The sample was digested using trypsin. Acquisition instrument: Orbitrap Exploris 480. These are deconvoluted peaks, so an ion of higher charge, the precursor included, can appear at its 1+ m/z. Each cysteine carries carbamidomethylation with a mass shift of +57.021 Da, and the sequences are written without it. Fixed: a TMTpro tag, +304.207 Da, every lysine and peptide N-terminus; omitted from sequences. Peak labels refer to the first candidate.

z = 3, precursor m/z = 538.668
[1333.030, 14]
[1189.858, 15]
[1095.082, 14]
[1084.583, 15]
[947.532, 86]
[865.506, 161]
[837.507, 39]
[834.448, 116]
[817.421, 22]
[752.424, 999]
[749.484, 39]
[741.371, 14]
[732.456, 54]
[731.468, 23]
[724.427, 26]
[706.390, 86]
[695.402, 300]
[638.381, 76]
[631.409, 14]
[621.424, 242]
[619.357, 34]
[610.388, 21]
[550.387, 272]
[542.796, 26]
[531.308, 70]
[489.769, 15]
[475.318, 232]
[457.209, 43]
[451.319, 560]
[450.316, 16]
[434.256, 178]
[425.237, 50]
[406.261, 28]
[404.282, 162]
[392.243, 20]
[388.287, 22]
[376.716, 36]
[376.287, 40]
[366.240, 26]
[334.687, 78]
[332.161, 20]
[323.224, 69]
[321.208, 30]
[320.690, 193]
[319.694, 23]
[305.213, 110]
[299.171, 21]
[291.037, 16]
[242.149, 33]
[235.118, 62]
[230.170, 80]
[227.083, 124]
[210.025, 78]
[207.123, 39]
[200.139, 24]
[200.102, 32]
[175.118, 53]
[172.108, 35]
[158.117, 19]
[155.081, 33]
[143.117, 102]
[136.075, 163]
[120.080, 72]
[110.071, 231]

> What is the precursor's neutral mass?
From (m/z − 1.00728) × 3 we get 1612.982 Da.

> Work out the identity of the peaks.
752.424,b(5)
451.319,y(1)
695.402,b(4)
550.387,y(2)
621.424,y(3)
475.318,b(2)
136.075,Y immonium
404.282,b(1)
865.506,b(6)
305.213,whole tag
638.381,b(3)
732.456,y(4)-NH3
376.287,a(1)
837.507,a(6)
749.484,y(4)
172.108,internal-QA-CO
242.149,internal-IQ
200.102,internal-QA
724.427,a(5)
731.468,y(4)-H2O
299.171,internal-GIQ
610.388,a(3)

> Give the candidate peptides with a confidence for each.
1) VAYGGIQAVK - 0.99

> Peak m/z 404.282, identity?
The peak at m/z 404.282 is b(1): the first residue (V), charge 1+.

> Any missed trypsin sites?
No missed cleavages.